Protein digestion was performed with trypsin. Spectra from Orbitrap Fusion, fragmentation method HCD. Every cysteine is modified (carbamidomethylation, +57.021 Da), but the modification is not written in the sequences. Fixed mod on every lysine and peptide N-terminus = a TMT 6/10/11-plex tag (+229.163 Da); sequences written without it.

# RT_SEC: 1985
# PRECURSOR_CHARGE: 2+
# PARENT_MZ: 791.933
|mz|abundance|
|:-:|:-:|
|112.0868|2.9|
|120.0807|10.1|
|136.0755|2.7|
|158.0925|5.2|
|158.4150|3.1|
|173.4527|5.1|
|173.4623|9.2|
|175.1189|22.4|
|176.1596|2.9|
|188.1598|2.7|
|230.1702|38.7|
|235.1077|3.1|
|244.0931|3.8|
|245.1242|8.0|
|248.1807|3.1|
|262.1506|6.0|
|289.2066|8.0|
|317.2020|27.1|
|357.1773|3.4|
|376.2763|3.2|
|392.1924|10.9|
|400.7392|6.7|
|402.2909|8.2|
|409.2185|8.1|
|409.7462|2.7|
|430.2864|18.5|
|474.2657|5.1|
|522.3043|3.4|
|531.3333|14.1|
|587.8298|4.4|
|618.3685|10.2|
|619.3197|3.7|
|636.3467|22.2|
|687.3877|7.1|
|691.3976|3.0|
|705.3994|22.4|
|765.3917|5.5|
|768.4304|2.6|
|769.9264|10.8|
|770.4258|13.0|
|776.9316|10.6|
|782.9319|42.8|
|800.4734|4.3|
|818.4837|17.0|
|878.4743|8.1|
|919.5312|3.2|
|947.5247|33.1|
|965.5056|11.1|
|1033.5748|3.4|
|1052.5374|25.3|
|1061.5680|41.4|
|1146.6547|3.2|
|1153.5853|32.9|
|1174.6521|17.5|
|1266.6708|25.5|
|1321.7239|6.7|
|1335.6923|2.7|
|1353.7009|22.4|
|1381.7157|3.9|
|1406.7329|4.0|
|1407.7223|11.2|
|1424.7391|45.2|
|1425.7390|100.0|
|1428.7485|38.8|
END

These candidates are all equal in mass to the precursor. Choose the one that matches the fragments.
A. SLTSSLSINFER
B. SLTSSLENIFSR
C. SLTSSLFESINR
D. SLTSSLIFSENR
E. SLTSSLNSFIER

Answer B: SLTSSLENIFSR.

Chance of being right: 99%
Peak labels:
m/z 175.12: y_1
m/z 262.15: y_2
m/z 409.22: y_3
m/z 522.30: y_4
m/z 636.35: y_5
m/z 765.39: y_6
m/z 878.47: y_7
m/z 965.51: y_8
m/z 1052.54: y_9
m/z 1153.59: y_10
m/z 1266.67: y_11
m/z 317.20: b_1
m/z 430.29: b_2
m/z 531.33: b_3
m/z 618.37: b_4
m/z 705.40: b_5
m/z 818.48: b_6
m/z 947.52: b_7
m/z 1061.57: b_8
m/z 1174.65: b_9
m/z 1321.72: b_10
m/z 158.09: y_1-NH3
m/z 245.12: y_2-NH3
m/z 392.19: y_3-NH3
m/z 619.32: y_5-NH3
m/z 687.39: b_5-H2O
m/z 800.47: b_6-H2O
m/z 289.21: a_1
m/z 402.29: a_2
m/z 919.53: a_7
m/z 1033.57: a_8
m/z 1146.65: a_9
m/z 782.93: precursor-H2O++
m/z 235.11: int FS
m/z 244.09: int EN
m/z 357.18: int LEN
m/z 112.09: imm. R-NH3
m/z 120.08: imm. F
m/z 230.17: intact tag